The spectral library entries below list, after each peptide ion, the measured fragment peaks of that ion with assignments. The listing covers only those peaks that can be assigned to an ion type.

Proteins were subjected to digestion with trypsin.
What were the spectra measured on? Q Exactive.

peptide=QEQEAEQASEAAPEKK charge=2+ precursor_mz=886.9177
#1 129.103(21) (y1-18)
#2 147.113(6) (y1)
#3 227.103(25) (int PE)
#4 230.114(9) (a2)
#5 240.097(28) (b2-18)
#6 241.082(35) (b2-17)
#7 257.197(5) (y2-18)
#8 258.108(45) (b2)
#9 275.209(31) (y2)
#10 298.139(5) (int APE)
#11 329.146(16) (int QEA)
#12 355.198(29) (int PEK)
#13 368.157(19) (b3-18)
#14 369.141(48) (b3-17)
#15 386.168(8) (b3)
#16 458.187(5) (int EQEA)
#17 497.200(9) (b4-18)
#18 498.184(28) (b4-17)
#19 501.304(100) (y4)
#20 569.222(17) (b5-17)
#21 572.340(21) (y5)
#22 643.377(10) (y6)
#23 697.278(6) (b6-18)
#24 772.419(6) (y7)
#25 859.456(24) (y8)
#26 877.914(28) (precursor-18(2+))
#27 897.357(6) (b8-17)
#28 930.488(23) (y9)
#29 1041.514(7) (y10-17)
#30 1058.549(14) (y10)
#31 1187.591(17) (y11)
#32 1254.525(7) (b12-18)
#33 1258.627(9) (y12)
#34 1387.669(9) (y13)
Confidence: 99%

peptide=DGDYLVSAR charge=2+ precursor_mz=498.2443
#1 136.076(84) (immonium Y)
#2 145.060(12) (a2)
#3 173.055(13) (b2)
#4 175.119(16) (y1)
#5 288.082(43) (b3)
#6 333.186(40) (y3)
#7 432.255(100) (y4)
#8 545.337(63) (y5)
#9 708.395(18) (y6)
Confidence: 99%

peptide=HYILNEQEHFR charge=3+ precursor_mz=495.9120
#1 101.071(5) (immonium Q)
#2 102.055(18) (immonium E)
#3 110.071(100) (immonium H)
#4 120.081(23) (immonium F)
#5 136.076(26) (immonium Y)
#6 175.119(17) (y1)
#7 230.125(13) (y3(2+))
#8 249.160(32) (int YI-28)
#9 273.134(37) (a2)
#10 277.154(12) (int YI)
#11 301.129(53) (b2)
#12 322.188(25) (y2)
#13 396.204(26) (b3-18)
#14 414.214(29) (b3)
#15 459.246(34) (y3)
#16 527.295(14) (b4)
#17 528.248(4) (y8-17(2+))
#18 588.288(26) (y4)
#19 641.336(12) (b5)
#20 699.322(7) (y5-17)
#21 716.343(18) (y5)
#22 770.384(4) (b6)
#23 827.379(5) (y6-18)
#24 845.377(7) (y6)
#25 959.427(5) (y7)
#26 1072.509(16) (y8)
Confidence: 99%